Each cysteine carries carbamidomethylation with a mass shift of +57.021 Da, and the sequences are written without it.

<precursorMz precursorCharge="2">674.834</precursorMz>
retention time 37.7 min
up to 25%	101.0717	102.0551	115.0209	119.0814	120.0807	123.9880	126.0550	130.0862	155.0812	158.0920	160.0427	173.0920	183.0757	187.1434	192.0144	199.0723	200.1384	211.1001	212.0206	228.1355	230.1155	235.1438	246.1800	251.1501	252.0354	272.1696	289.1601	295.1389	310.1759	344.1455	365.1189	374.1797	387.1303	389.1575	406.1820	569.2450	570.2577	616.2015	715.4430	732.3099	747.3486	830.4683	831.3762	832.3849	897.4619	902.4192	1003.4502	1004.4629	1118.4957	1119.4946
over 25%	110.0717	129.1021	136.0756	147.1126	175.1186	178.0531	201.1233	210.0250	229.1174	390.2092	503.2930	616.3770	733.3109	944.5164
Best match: EAGM(+15.99)NDVILTGGR [0.99]
Calculated mass: 1347.6453 Da | Intensity explained: 27% | Cleavages seen: 8 of 12 | Precursor neutral mass: 1347.653 Da | Residues the ladder does not order: E1-M4
Peaks accounted for:
ion	m/z
a1	102.06
y1-NH3	158.09
a2	173.09
y1	175.12
b2-H2O	183.08
a3	230.12
y3	289.16
b4-H2O	387.13
y4	390.21
y5	503.29
b6-H2O	616.20
y6	616.38
y7	715.44
y8	830.47
y9	944.52

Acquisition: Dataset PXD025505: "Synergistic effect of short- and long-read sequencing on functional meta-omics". Conditions of this sample: organism: human gut metagenome; material: feces; clinical group: healthy; extract: protein fraction from sequential DNA/RNA/protein extraction, in-gel tryptic digest. Protein cleavage by trypsin. Instrument: Q Exactive HF.